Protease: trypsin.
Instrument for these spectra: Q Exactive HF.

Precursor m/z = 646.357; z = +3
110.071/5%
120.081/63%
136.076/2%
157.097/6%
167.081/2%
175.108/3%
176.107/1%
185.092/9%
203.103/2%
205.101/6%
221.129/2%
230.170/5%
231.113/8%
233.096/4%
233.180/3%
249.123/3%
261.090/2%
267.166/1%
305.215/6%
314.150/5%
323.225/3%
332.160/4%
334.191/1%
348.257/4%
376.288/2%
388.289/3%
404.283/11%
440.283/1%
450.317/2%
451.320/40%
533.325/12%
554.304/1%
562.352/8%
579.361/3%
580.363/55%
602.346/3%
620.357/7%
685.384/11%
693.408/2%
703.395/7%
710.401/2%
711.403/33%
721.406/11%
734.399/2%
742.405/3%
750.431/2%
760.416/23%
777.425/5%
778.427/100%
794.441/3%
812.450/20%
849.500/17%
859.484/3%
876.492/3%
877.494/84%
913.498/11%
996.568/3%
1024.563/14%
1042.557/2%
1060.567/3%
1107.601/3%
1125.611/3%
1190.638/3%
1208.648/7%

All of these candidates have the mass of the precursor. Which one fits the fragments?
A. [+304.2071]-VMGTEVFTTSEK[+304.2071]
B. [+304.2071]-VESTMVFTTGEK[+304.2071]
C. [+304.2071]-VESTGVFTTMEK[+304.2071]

Option: C; peptide: [+304.2071]-VESTGVFTTMEK[+304.2071].

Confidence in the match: almost certain, 99%
Interpreted peaks:
y1 451.320
y2 580.363
y3 711.403
y4 812.450
y5 913.498
y6 1060.567
b1 404.283
b2 533.325
b3 620.357
b4 721.406
b5 778.427
b6 877.494
b7 1024.563
b8 1125.611
y2-H2O 562.352
y4-H2O 794.441
y6-H2O 1042.557
b3-H2O 602.346
b4-H2O 703.395
b5-H2O 760.416
b6-H2O 859.484
b8-H2O 1107.601
b9-H2O 1208.648
a1 376.288
a4 693.408
a5 750.431
a6 849.500
a7 996.568
int. GV 157.097
int. TT-CO 175.108
int. TT-H2O 185.092
int. TT 203.103
int. TM-CO 205.101
int. FT-CO 221.129
int. FT-H2O 231.113
int. TM 233.096
int. FT 249.123
int. ME 261.090
imm(F) 120.081
cleaved tag 305.215